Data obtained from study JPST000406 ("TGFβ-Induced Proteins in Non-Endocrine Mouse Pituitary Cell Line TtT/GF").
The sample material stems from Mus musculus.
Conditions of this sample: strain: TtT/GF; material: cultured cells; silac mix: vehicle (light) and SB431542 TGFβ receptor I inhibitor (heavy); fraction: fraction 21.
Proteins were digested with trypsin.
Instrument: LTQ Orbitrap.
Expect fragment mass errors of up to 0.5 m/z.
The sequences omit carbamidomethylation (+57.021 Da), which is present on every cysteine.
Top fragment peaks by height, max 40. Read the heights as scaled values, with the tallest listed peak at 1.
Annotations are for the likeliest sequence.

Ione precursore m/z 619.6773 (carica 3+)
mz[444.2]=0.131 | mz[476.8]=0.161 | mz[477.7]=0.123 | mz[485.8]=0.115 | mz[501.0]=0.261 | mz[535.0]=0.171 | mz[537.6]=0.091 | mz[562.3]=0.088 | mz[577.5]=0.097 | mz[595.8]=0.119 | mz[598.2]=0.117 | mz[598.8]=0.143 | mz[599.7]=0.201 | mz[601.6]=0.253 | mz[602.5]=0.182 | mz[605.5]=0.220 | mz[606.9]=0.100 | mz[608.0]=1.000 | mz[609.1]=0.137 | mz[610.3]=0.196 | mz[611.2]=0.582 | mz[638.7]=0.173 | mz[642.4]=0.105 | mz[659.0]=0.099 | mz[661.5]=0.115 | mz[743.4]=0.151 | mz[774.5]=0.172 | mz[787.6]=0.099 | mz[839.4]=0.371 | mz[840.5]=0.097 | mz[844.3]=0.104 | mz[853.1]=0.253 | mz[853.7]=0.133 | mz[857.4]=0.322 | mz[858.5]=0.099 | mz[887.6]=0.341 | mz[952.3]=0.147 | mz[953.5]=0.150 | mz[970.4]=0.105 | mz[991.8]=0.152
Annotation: 642.4 y5 | 743.4 y6 | 857.4 y7 | 970.4 y8 | 485.8 y8(2+) | 598.8 y10(2+) | 661.5 b6 | 774.5 b7 | 887.6 b8 | 444.2 b8(2+) | 501.0 b9(2+) | 659.0 b12(2+) | 853.1 b15(2+) | 858.5 y7 M+1
Ranking:
* DLK[+6.0201]PSNLLINTTCDLK[+6.0201] (likely)
* DLK[+6.0201]PSNLLLNTTCDLK[+6.0201] (long shot)
Precursor neutral mass: 1856.010 Da